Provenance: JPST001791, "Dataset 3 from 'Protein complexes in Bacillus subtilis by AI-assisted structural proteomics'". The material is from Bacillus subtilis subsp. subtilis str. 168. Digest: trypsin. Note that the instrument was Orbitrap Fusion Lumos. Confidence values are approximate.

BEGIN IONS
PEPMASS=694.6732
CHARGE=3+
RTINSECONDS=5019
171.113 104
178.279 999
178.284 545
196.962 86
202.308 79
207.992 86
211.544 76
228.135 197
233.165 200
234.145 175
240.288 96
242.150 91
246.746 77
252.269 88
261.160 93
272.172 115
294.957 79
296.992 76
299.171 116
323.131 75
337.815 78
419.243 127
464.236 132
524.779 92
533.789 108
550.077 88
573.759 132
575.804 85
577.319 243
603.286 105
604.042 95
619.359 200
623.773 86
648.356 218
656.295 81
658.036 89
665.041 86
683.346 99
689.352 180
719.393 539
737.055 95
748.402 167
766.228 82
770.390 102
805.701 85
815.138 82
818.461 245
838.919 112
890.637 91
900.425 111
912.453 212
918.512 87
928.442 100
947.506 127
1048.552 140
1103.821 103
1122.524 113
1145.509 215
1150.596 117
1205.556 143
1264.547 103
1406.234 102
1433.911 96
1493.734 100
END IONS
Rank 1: GAVADEFGWTTEVAALTESK - high
Precursor mass error: +1.2 ppm
Share of listed intensity explained: 27%
Cleavages seen: 11 of 19
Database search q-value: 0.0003
Taxon: Bacillus subtilis
Assignments: y(7) = 719.393, y(8) = 818.461, y(5) = 577.319, y(6) = 648.356, b(3) = 228.135, y(2) = 234.145, y(10) = 1048.552, y(4) = 464.236, y(9) = 947.506, b(4) = 299.171, b(12) = 1264.547, y(14)^2 = 770.390, y(10)^2 = 524.779, int(AVA) = 242.150
Probably co-isolated: FLFELHDGYTIETVLMR, 3+, precursor 695.36. Ions: b(2) = 261.160, y(3) = 419.243, y(5) = 619.359, y(6) = 748.402, b(9) = 1122.524